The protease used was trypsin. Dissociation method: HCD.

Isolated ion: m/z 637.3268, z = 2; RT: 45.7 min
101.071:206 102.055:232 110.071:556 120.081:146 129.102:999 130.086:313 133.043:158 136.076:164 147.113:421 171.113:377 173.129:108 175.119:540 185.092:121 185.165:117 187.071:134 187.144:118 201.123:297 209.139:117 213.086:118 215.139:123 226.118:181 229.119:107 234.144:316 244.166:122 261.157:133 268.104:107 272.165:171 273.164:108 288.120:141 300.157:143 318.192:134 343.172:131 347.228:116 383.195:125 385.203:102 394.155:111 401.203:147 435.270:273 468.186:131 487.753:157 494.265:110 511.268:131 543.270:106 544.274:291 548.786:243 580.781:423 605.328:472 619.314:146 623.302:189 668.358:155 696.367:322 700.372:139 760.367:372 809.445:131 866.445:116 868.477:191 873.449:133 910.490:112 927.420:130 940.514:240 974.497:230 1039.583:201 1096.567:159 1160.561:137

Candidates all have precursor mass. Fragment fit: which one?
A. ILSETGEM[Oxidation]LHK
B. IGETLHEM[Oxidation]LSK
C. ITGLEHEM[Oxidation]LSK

The answer is B, IGETLHEM[Oxidation]LSK.

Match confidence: confident
Identified fragments: 147.113 = y1; 234.144 = y2; 347.228 = y3; 494.265 = y4; 623.302 = y5; 760.367 = y6; 873.449 = y7; 974.497 = y8; 487.753 = y8^2; 1160.561 = y10; 580.781 = y10^2; 171.113 = b2; 300.157 = b3; 401.203 = b4; 927.420 = b8; 129.102 = y1-18; 130.086 = y1-17; 696.367 = y6-64; 543.270 = y9-18^2; 1096.567 = y10-64; 548.786 = y10-64^2; 383.195 = b4-18; 605.328 = prec-64^2; 288.120 = internal GET; 102.055 = imm. E; 110.071 = imm. H